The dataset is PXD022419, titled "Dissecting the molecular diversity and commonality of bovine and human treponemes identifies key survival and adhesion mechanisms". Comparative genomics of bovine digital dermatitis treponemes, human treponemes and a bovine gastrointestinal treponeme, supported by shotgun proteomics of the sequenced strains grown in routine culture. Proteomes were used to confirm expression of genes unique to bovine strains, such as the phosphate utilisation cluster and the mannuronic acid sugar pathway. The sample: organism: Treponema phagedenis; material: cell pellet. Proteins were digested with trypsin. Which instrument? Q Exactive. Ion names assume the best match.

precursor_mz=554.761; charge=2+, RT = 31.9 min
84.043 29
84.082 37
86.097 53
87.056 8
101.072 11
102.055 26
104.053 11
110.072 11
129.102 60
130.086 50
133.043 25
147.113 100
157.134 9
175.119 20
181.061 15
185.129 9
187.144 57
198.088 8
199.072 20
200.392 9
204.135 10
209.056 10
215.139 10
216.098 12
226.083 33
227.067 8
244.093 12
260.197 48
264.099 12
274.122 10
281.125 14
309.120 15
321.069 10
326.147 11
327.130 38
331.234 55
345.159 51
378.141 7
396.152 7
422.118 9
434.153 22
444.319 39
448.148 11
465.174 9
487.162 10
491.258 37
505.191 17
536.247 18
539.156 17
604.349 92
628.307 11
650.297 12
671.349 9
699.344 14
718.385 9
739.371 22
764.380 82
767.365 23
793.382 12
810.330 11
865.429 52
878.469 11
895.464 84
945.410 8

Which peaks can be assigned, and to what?
| m/z | ion |
|---|---|
| 147.113 | y1 |
| 260.197 | y2 |
| 331.234 | y3 |
| 444.319 | y4 |
| 604.349 | y5 |
| 764.380 | y6 |
| 865.429 | y7 |
| 244.093 | b2 |
| 129.102 | y1-H2O |
| 130.086 | y1-NH3 |
| 226.083 | b2-H2O |
| 227.067 | b2-NH3 |
| 327.130 | b3-H2O |
| 487.162 | b4-H2O |
| 102.055 | a1 |
| 216.098 | a2 |
| 157.134 | internal LA-CO |
| 185.129 | internal LA |
| 274.122 | internal C(cam)L |
| 321.069 | internal C(cam)C(cam) |
| 345.159 | internal C(cam)LA |
| 422.118 | internal TC(cam)C(cam) |
| 434.153 | internal C(cam)C(cam)L |
| 505.191 | internal C(cam)C(cam)LA |
| 84.043 | imm(E-H2O) |
| 84.082 | imm(K-NH3) |
| 86.097 | imm(L/I) |
| 87.056 | imm(N) |
| 133.043 | imm(C(cam)) |

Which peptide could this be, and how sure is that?
#1 ENTC(cam)C(cam)LALK (prob. 0.99)
Probably co-isolated: REAAEAAMDNISTQR/3 at m/z 554.94, with y1 175.119, y4 491.258, b6 628.307, b7 699.344, y6 718.385, b9 945.410